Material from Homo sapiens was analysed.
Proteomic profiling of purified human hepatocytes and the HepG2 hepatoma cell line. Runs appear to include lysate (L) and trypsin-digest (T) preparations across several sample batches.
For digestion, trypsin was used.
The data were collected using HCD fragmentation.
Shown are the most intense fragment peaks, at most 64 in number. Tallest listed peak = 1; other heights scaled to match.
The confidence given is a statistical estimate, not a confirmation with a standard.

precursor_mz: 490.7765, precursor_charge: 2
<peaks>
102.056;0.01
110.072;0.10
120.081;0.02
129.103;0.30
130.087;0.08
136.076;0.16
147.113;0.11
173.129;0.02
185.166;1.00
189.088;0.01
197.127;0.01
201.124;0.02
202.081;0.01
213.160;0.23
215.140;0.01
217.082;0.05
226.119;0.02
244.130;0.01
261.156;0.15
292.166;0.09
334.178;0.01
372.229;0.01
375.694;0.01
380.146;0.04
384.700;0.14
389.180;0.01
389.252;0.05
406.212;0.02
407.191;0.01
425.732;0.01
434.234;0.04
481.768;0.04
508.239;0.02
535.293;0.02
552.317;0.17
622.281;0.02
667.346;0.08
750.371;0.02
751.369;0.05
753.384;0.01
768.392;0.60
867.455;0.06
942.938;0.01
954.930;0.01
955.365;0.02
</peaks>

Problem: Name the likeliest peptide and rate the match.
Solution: LVTDYKNK
P(correct): 99%

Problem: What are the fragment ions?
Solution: y1-H2O = 129.10 | y1-NH3 = 130.09 | imm. Y = 136.08 | y1 = 147.11 | internal-VT-CO = 173.13 | a2 = 185.17 | internal-TD-CO = 189.09 | internal-VT = 201.12 | b2 = 213.16 | internal-TD = 217.08 | y2-NH3 = 244.13 | y2 = 261.16 | internal-YK = 292.17 | y5²⁺ = 334.18 | y3-NH3 = 372.23 | y6-H2O²⁺ = 375.69 | internal-TDY = 380.15 | y6²⁺ = 384.70 | y3 = 389.25 | internal-YKN = 406.21 | internal-DYK = 407.19 | y7²⁺ = 434.23 | prec-H2O²⁺ = 481.77 | internal-TDYK = 508.24 | y4-NH3 = 535.29 | y4 = 552.32 | y5 = 667.35 | y6-NH3 = 751.37 | y6 = 768.39 | y7 = 867.46

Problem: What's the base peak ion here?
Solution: The ion at m/z 185.166 is a2, corresponding to the first 2 residues (LV), charge 1+, minus CO.

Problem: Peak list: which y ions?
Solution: y1, y2, y3, y4, y5, y6 and y7.

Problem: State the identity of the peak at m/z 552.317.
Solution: The peak at m/z 552.317 is y4: the last 4 residues (YKNK), charge 1+.

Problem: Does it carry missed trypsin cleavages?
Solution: Yes; the enzyme missed 1, after K6.